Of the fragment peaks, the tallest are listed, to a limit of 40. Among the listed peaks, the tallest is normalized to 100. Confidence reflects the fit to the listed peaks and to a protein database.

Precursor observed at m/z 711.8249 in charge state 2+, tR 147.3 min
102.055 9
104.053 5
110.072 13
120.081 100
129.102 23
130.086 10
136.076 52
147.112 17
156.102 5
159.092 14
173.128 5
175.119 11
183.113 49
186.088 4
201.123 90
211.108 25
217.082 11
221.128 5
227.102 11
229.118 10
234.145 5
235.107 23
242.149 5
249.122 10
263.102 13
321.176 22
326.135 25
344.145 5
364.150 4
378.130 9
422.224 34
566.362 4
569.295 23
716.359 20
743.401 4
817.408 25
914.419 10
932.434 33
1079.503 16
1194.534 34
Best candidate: EVDFDTFFTSSK, probability 99%
Modifications: none | Chemical formula: C65H91N13O23 | Calculated monoisotopic mass: 1421.6351 Da | Bonds covered: 10 of 11 | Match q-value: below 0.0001 | Protein's organism: Homo sapiens
Assigned peaks:
- imm F, 120.081
- a2, 201.123
- y10, 1194.534
- y4, 422.224
- y8, 932.434
- b2-H2O, 211.108
- y7, 817.408
- b3-H2O, 326.135
- y1-H2O, 129.102
- y5, 569.295
- int. DF-CO, 235.107
- y3, 321.176
- y6, 716.359
- y1, 147.112
- y9, 1079.503
- int. DF, 263.102
- int. DT, 217.082
- y8-H2O, 914.419
- b2, 229.118
- int. TF, 249.122
- y1-NH3, 130.086
- a1, 102.055
- int. DFD, 378.130
- b3, 344.145
- int. TF-CO, 221.128
- y2, 234.145
- int. FDT, 364.150

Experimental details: Source organism: Homo sapiens. Sample details: material: tumor tissue; clinical group: adamantinomatous craniopharyngioma. Proteins were digested with trypsin. Instrument and fragmentation method: Q Exactive Plus, HCD.